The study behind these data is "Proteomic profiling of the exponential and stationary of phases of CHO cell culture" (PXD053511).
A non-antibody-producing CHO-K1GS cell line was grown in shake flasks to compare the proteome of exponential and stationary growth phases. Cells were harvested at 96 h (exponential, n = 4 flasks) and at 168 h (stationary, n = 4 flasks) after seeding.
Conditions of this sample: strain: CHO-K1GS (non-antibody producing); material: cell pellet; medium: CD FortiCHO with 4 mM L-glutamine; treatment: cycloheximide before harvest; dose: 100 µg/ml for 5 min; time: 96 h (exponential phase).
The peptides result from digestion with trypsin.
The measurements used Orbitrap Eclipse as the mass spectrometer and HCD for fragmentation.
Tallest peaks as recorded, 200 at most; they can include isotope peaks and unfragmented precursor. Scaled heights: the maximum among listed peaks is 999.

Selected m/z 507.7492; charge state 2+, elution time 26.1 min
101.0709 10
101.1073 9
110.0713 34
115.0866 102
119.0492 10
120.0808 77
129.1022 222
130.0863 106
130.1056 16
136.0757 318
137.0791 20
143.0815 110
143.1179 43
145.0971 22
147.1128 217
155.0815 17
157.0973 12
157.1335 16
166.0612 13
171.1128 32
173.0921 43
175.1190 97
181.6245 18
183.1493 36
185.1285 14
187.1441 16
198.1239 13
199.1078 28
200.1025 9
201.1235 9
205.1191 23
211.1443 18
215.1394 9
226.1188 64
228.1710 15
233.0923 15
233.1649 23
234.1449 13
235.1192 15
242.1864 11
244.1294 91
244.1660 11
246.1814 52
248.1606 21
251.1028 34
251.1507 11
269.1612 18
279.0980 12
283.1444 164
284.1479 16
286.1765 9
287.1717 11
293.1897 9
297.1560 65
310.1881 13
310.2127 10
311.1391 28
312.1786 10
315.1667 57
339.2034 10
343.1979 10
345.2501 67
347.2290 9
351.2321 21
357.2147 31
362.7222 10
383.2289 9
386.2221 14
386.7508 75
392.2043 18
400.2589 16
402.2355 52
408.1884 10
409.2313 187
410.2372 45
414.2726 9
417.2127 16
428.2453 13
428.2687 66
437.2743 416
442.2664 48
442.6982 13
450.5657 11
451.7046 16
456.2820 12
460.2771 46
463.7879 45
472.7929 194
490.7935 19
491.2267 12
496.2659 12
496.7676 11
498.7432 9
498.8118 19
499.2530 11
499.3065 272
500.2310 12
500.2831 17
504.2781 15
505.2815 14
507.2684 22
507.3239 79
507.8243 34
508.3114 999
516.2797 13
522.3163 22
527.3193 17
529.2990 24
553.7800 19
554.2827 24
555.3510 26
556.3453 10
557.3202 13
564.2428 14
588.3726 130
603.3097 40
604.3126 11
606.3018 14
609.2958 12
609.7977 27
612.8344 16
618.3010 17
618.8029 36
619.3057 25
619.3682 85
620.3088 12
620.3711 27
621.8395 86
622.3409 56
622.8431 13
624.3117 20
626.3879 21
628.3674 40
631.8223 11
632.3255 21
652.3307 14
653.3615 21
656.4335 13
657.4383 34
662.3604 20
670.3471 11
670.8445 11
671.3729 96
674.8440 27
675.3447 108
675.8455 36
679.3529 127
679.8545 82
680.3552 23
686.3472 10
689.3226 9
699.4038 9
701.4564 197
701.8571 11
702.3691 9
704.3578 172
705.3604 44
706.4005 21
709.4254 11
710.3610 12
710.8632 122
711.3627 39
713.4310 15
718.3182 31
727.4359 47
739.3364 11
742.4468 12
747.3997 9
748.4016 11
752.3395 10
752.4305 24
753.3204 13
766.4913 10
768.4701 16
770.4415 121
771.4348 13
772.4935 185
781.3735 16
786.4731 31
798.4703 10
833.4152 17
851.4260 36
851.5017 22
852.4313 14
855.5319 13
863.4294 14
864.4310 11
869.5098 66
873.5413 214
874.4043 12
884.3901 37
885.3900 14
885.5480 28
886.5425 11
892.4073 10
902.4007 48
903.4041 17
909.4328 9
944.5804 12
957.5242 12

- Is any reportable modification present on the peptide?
  None to report.

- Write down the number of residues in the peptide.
  Number of residues: 9.

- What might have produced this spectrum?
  {"YFTSNPASK": "99%"}

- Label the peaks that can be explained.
  101.11 immonium K, 120.08 immonium F, 129.10 y1-H2O, 130.09 y1-NH3, 130.11 y1-H2O isotope, 136.08 immonium Y, 137.08 immonium Y isotope, 147.11 y1, 234.14 y2, 283.14 a2, 284.15 a2 isotope, 287.17 y3-H2O, 311.14 b2, 402.24 y4, 417.21 y8-H2O 2+, 498.74 precursor-H2O 2+, 499.25 y5-NH3, 516.28 y5, 603.31 y6, 604.31 y6 isotope, 686.35 y7-H2O, 704.36 y7, 705.36 y7 isotope, 833.42 y8-H2O, 851.43 y8, 852.43 y8 isotope
Probably mixed in: AATALKDVVK (2+), giving 143.08 b2, 244.13 b3, 246.18 y2, 315.17 b4, 345.25 y3, 460.28 y4, 556.35 b6, 588.37 y5, 671.37 b7, 701.46 y6, 770.44 b8, 772.49 y7, 869.51 b9, 873.54 y8, 944.58 y9